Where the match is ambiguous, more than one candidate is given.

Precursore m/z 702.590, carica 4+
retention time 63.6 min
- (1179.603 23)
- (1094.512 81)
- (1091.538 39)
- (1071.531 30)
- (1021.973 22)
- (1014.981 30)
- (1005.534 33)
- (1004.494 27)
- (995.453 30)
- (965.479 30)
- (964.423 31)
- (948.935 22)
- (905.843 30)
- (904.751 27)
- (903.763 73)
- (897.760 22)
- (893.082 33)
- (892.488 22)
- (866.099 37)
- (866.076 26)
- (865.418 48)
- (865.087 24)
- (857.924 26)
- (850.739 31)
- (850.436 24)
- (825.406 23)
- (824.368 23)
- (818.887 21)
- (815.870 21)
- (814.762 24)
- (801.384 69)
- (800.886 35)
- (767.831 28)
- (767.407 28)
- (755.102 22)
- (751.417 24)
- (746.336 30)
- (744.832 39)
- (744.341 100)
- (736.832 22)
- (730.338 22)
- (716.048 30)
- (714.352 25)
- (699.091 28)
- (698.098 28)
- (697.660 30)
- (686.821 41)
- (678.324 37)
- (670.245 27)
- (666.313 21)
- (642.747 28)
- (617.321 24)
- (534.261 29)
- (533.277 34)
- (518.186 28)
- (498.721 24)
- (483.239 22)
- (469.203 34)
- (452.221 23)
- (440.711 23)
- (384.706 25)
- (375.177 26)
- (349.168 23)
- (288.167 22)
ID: VDTVNHLADELIN[Deamidated]SGHSDAATIAEWK [98%]
Molecular formula: C121H187N33O44
Monoisotopic mass: 2806.3410 Da
Share of listed intensity explained: 37%
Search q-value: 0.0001
From protein: Spectrin beta chain, non-erythrocytic 1 (SPTBN1, Q01082)
Measured neutral mass: 2806.331 Da
Residues whose order the peaks leave open: V1-D2, T3-H6, S14-H16, D18-A19, A20-I22, A23-K26
Ion assignments: 533.277 y4+; 1004.494 y9+; 1091.538 y10+; 686.821 y13++; 744.341 y14++; 800.886 y15++; 534.261 y15+++; 1014.981 y19++; 1071.531 y20++; 865.087 y24+++; 666.313 b6+; 850.436 b8+; 965.479 b9+; 483.239 b9++; 1094.512 b10+; 995.453 b19++; 678.324 y13-NH3++; 1021.973 b20-H2O++; 698.098 precursor-H2O++++; 865.418 y24+++ M+1

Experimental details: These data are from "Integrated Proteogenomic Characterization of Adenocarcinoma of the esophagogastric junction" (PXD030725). Species of origin: Homo sapiens. Experimental condition: material: esophagogastric junction tissue. The proteins underwent trypsin digestion. Instrument of acquisition: autoflex.